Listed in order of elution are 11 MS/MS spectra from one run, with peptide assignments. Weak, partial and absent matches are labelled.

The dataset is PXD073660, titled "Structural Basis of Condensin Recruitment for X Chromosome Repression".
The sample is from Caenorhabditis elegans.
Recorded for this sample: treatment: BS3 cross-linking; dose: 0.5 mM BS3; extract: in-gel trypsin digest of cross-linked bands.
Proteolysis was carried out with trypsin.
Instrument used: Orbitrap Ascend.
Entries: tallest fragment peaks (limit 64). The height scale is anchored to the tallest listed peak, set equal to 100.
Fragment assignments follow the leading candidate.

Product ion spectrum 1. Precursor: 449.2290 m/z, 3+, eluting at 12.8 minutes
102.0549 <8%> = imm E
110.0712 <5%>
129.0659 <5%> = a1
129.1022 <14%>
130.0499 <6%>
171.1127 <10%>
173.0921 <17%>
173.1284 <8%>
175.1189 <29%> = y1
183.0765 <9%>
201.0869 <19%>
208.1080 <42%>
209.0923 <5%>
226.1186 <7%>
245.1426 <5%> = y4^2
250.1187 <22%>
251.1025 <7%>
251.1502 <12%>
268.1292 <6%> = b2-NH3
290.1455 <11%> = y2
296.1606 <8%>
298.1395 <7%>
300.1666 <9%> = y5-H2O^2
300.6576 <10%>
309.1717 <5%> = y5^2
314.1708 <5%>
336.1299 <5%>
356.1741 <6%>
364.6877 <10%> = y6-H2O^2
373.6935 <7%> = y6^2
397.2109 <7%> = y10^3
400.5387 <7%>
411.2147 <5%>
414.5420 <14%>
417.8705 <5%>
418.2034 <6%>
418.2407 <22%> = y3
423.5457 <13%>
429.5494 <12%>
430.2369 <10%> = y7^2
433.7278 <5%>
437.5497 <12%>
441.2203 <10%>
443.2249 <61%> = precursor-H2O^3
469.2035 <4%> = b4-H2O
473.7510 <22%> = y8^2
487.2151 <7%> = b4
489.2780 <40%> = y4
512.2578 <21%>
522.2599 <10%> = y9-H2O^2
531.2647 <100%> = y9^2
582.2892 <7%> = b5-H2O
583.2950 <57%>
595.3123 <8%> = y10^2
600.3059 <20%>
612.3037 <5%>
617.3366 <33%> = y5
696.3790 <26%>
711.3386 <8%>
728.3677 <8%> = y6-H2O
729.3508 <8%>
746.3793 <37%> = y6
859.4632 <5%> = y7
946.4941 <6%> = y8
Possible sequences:
- (+42.01)-NKDSIEQAKDR (0.90)
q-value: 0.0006
Protein: Chromosome condensation protein dpy-27 (dpy-27, P48996)

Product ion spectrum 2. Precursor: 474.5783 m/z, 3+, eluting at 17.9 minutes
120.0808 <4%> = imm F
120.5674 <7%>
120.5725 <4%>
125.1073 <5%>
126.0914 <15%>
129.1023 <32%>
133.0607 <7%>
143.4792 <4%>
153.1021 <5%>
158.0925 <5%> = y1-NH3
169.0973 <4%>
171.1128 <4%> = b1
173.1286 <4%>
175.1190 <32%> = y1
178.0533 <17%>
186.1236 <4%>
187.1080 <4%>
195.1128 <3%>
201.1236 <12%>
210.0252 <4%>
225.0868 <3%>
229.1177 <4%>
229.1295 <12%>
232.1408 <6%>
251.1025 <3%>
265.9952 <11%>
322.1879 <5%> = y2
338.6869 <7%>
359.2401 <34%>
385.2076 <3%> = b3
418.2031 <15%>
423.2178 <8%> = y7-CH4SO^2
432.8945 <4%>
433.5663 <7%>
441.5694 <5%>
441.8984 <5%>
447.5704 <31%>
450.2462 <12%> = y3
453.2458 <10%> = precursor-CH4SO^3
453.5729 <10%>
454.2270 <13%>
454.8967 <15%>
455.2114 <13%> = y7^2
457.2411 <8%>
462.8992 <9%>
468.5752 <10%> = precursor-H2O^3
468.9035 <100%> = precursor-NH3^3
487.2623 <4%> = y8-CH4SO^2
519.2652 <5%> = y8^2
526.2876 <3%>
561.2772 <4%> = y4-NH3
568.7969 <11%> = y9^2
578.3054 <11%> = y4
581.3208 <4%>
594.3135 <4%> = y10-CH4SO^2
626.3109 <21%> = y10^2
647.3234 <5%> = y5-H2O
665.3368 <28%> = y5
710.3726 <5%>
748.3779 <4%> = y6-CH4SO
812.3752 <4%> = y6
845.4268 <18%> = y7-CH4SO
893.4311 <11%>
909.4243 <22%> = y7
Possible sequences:
- (+42.01)-KDVKPM(+15.99)SQQFR (0.85)
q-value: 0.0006
Protein: Zinc finger protein sdc-3 (sdc-3, P34706)

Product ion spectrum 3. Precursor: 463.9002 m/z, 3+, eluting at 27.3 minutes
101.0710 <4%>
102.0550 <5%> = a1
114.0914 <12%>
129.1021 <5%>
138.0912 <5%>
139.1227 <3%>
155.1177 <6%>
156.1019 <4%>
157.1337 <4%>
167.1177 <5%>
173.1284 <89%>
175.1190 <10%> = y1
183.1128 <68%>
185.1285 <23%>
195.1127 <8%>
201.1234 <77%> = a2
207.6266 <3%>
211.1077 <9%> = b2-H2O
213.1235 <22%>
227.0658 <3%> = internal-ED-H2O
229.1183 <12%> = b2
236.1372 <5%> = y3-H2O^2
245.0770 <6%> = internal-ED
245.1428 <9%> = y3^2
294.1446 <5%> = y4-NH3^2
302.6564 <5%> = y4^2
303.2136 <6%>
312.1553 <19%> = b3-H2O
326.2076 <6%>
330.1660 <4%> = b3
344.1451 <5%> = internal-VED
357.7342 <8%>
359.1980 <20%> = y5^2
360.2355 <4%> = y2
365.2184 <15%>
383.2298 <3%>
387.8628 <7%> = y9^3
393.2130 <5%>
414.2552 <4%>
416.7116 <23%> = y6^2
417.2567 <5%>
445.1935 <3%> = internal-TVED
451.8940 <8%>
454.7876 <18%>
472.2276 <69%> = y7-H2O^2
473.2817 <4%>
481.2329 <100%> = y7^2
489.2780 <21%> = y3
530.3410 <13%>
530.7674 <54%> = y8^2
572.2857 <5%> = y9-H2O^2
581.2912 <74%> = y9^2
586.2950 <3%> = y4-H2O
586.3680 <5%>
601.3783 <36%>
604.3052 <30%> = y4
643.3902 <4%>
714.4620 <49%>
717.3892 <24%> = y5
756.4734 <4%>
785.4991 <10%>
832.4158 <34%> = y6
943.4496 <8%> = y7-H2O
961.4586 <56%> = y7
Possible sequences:
- EVTVEDLDEK(+57.02)R (0.55)
- EVTVEDLDE(+57.02)KR (0.20)
The fragments leave the site open.

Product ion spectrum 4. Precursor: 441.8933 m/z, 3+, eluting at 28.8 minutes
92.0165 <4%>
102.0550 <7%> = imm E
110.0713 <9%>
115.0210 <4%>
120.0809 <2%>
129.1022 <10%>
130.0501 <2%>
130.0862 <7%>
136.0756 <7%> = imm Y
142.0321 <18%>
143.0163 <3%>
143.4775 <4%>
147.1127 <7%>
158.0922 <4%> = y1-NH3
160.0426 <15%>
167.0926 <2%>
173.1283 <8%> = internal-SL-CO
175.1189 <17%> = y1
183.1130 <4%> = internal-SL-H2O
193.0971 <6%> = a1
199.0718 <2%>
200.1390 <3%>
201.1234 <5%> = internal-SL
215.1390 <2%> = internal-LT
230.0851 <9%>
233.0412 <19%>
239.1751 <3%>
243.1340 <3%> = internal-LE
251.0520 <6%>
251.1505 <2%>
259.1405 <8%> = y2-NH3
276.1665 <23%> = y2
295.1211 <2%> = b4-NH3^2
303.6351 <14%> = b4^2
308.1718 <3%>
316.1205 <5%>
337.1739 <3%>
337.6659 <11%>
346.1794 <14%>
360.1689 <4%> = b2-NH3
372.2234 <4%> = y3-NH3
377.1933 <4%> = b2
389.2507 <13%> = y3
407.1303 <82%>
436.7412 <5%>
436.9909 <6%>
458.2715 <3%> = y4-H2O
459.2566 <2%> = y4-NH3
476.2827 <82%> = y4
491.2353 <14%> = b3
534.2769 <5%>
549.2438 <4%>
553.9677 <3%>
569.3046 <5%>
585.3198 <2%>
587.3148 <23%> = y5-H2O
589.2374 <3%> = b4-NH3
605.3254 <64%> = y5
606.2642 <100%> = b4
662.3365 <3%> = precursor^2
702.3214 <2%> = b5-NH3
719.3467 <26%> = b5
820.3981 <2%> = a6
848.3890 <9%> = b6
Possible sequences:
- (+57.02)-YRNDLESLTR (0.75)

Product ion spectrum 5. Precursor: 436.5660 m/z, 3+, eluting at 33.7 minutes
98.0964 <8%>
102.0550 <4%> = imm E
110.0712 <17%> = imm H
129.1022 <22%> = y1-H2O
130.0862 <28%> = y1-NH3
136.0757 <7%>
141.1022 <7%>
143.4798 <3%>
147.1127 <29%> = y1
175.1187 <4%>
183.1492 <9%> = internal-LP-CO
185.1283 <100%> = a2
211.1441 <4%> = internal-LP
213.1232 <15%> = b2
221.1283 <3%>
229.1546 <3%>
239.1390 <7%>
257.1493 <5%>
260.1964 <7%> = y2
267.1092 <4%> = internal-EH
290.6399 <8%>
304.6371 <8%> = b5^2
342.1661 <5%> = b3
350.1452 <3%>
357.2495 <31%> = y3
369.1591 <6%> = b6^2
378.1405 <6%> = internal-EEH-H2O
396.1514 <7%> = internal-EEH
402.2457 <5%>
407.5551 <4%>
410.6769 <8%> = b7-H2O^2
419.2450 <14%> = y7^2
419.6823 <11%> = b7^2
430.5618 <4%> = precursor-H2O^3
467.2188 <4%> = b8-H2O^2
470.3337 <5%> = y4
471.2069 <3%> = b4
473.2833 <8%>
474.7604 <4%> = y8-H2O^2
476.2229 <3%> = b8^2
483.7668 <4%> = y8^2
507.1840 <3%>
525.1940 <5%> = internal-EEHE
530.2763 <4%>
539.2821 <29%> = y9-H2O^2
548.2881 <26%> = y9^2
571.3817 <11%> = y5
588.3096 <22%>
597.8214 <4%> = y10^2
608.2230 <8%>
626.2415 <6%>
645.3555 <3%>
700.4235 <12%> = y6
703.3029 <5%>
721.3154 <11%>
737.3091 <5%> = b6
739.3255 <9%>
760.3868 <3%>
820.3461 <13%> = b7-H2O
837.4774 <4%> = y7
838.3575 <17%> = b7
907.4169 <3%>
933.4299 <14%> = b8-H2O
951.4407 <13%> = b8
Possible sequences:
- (+26.02)-SVEEHETLPLK (0.85)
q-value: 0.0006
Protein: Zinc finger protein sdc-3 (sdc-3, P34706)

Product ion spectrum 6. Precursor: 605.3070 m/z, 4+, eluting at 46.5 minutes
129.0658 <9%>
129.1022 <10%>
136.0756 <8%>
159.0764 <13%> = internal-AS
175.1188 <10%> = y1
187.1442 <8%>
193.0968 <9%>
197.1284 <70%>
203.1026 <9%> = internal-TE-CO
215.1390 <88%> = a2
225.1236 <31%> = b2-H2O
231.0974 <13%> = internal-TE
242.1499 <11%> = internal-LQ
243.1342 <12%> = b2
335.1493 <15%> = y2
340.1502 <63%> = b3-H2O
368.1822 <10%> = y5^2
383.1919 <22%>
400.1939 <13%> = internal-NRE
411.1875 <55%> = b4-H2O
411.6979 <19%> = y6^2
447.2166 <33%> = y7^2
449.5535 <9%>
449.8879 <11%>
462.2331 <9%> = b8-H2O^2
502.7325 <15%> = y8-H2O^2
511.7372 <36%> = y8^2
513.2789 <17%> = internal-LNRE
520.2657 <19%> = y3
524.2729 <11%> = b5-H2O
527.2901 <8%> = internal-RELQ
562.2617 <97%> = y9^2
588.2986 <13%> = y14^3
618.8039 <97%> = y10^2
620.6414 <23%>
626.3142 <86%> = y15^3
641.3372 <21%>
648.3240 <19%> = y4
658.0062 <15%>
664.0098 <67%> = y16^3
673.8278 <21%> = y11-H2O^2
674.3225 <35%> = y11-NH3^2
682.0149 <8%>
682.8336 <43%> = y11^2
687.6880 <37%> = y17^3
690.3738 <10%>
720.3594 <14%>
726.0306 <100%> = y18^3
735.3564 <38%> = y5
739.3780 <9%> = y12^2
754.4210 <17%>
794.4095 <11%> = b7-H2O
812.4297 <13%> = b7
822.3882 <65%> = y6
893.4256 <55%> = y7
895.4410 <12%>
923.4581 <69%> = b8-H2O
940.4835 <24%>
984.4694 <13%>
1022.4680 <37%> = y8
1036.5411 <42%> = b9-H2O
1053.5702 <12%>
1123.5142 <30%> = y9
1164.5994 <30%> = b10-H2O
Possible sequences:
- ELDALNRELQLTEASSQK(+57.02)C(+57.02)R (0.90)
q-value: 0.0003
Protein: Mitotic chromosome and X-chromosome-associated protein mix-1 (mix-1, Q09591)

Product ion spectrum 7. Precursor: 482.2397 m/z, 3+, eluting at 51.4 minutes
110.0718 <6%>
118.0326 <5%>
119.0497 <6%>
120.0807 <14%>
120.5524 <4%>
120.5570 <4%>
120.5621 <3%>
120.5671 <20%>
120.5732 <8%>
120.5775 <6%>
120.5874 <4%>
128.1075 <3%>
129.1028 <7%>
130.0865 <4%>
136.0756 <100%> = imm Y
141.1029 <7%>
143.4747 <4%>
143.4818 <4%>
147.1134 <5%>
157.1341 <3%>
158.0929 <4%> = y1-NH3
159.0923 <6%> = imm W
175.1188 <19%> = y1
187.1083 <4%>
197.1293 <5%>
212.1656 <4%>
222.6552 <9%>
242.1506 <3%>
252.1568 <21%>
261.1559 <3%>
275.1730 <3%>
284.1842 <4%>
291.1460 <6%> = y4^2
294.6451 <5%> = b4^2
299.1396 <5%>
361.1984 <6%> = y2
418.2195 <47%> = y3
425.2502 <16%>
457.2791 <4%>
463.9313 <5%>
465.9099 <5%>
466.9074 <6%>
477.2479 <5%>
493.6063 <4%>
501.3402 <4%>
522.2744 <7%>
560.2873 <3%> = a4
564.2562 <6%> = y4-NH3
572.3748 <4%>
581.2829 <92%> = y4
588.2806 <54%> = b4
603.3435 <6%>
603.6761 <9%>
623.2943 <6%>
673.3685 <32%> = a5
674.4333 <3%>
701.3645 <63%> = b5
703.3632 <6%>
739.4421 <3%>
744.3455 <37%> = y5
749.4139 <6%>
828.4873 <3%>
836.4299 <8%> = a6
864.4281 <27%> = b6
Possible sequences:
- (+42.01)-RLEM(+15.99)IYYGWR (0.70)

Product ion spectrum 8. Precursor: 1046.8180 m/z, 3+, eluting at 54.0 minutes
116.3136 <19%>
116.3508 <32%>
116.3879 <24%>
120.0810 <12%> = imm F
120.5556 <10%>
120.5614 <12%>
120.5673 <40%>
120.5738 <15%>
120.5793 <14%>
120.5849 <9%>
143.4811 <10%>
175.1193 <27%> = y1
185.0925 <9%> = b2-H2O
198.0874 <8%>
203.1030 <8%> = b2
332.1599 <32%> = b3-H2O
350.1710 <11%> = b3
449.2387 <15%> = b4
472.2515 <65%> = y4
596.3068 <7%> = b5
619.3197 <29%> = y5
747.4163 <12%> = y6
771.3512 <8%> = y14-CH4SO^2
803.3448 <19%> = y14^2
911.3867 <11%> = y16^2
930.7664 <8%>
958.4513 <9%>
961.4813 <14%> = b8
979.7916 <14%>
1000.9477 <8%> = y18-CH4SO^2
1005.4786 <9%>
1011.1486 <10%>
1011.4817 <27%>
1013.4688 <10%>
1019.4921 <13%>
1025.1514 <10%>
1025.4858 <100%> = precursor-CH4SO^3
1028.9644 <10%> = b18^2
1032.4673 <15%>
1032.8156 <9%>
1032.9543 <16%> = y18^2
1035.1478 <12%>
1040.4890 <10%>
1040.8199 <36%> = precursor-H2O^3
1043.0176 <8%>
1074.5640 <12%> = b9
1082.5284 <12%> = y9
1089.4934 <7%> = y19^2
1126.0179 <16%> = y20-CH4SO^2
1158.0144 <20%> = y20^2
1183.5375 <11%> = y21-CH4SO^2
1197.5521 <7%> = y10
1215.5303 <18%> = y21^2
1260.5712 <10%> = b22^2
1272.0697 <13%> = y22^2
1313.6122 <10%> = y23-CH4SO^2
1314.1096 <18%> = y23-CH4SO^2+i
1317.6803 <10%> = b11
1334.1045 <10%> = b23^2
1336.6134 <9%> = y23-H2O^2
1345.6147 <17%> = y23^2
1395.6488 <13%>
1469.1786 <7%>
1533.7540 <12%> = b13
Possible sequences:
- TTFVFLDHLKDTDTSGM(+31.99)DSTM(+15.99)KFPAER (0.85)
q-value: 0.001
Protein: Chromosome condensation protein dpy-27 (dpy-27, P48996)

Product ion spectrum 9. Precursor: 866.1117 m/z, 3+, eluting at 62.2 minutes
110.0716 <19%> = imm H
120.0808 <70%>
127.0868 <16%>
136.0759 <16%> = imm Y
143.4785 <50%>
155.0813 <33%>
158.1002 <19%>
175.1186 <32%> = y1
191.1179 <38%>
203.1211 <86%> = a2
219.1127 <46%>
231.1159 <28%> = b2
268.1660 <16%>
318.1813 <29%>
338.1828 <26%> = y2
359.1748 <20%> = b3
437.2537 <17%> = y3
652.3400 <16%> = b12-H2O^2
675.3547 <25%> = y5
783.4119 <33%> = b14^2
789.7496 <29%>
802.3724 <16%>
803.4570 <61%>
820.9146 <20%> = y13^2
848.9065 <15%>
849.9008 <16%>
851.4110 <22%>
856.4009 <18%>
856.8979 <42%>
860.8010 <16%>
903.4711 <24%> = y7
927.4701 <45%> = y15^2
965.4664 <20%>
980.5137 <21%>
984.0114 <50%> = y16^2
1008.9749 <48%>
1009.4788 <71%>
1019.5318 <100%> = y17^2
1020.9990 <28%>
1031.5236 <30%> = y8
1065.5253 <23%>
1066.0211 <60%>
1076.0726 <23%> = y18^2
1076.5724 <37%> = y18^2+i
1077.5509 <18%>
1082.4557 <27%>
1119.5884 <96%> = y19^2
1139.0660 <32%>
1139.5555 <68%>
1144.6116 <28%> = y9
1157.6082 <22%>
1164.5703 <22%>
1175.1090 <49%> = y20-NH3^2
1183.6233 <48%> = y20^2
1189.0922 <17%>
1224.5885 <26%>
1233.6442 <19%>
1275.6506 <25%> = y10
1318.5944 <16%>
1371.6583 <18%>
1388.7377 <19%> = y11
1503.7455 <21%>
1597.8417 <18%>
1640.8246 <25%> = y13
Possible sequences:
- MVQSLAINVHDLMLQDITHVYR (0.90)
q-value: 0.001
Protein: Condensin complex subunit 1 (dpy-28, Q9U2M1)

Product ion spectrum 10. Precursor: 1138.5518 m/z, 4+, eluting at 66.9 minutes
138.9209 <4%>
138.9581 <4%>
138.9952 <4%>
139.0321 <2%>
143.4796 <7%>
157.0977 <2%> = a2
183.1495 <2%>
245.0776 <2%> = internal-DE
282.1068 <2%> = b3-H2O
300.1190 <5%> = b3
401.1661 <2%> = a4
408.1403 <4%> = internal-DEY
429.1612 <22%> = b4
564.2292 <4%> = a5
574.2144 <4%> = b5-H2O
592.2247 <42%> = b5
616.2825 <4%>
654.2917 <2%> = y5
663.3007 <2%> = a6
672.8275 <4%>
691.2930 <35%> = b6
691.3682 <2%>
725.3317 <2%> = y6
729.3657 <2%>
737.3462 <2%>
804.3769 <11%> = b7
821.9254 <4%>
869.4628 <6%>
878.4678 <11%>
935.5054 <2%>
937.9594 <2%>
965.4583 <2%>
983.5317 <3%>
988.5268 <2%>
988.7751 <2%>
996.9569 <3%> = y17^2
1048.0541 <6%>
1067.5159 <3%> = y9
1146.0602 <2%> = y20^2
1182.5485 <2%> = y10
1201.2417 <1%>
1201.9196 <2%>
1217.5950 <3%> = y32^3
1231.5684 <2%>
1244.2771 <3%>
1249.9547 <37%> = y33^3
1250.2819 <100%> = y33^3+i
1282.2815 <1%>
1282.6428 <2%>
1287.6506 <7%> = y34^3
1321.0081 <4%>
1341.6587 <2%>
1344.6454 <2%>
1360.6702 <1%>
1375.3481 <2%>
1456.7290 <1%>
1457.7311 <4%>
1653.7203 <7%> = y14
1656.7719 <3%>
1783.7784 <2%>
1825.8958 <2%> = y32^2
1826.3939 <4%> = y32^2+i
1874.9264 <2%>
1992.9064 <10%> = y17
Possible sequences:
- (+26.02)-ASDEYVLPPLEANDLDEHLIGKLPIEPNEMDQTLANMFDK (0.40)

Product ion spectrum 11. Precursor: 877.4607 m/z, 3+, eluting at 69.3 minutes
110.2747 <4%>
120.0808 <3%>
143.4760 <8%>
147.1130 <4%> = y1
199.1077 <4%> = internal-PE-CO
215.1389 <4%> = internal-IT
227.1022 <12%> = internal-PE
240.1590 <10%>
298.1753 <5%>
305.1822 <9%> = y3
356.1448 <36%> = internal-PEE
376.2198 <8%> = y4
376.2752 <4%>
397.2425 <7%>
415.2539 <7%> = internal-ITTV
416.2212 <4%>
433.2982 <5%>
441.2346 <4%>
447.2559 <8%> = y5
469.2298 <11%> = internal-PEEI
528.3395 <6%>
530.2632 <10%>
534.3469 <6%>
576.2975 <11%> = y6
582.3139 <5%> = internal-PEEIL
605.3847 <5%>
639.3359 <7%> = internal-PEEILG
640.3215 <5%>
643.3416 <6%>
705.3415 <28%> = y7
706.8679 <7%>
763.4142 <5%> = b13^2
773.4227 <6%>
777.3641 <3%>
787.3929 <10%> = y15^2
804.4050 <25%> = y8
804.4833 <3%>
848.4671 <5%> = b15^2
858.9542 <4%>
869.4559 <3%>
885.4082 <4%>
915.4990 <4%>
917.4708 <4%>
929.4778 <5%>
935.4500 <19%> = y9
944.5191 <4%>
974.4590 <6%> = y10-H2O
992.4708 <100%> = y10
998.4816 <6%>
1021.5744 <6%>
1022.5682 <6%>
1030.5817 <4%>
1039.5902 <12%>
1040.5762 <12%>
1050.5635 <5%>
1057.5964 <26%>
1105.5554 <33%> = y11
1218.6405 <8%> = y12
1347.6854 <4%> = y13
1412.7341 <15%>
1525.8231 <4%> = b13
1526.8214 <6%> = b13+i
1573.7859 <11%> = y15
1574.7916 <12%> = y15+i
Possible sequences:
- RITTVLNMKPEEILGMVEEAAGTK (0.90)
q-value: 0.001
Protein: Mitotic chromosome and X-chromosome-associated protein mix-1 (mix-1, Q09591)